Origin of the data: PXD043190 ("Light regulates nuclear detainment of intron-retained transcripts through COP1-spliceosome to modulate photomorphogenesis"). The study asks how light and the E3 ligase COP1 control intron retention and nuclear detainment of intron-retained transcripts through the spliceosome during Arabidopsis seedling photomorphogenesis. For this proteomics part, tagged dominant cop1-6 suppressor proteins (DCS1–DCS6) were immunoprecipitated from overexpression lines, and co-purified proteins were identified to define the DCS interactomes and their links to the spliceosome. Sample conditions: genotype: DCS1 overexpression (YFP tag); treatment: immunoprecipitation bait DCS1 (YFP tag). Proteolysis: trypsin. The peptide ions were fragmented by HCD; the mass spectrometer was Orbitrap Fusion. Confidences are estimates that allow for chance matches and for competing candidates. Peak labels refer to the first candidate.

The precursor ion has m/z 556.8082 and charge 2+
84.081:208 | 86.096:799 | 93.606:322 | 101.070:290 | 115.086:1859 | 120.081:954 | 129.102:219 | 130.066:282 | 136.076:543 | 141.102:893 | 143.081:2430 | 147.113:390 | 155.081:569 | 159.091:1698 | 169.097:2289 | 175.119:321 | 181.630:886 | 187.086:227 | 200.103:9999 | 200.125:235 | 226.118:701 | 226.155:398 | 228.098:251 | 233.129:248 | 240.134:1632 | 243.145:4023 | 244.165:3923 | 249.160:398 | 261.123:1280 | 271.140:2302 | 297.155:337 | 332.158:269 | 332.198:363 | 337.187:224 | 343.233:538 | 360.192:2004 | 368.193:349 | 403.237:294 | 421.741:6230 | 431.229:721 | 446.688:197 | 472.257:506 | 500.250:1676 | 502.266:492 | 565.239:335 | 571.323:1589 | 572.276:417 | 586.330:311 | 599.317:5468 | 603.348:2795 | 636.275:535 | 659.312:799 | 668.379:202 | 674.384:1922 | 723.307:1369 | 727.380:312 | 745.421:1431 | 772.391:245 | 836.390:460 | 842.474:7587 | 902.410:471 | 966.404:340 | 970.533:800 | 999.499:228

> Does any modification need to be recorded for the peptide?
No modification to report.

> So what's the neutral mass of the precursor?
It comes to 1111.602 Da, via (m/z − 1.00728) × 2.

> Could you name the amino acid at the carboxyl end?
Lysine, symbol K.

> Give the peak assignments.
84.081 is K-NH3 immonium, 115.086 is a2, 129.102 is y1-H2O, 136.076 is Y immonium, 141.102 is internal AP-CO, 143.081 is b2, 147.113 is y1, 169.097 is internal AP, 200.103 is b3, 226.118 is internal GAP, 226.155 is y2-H2O, 233.129 is internal PY-CO, 240.134 is internal APA, 243.145 is a4, 244.165 is y2, 261.123 is internal PY, 271.140 is b4, 297.155 is internal AGAP, 332.158 is internal APY, 337.187 is internal PAAP, 343.233 is y3, 360.192 is internal PYV, 368.193 is b5, 421.741 is y8^2+, 431.229 is internal APYV, 500.250 is internal PAAPY, 599.317 is internal PAAPYV, 603.348 is y5, 674.384 is y6, 745.421 is y7, 842.474 is y8, 970.533 is y10

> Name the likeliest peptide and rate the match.
AAGAPAAPYVPK - 0.99

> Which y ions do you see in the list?
y1, y2, y3, y5, y6, y7, y8 and y10.

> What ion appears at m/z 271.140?
m/z 271.140 is assigned as b4, that is, the first 4 residues (AAGA), charge 1+.

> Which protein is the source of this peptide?
Eukaryotic translation initiation factor 3 subunit A (TIF3A1, Q9LD55), residues 888 to 899; number of other genes with the same peptide: 3.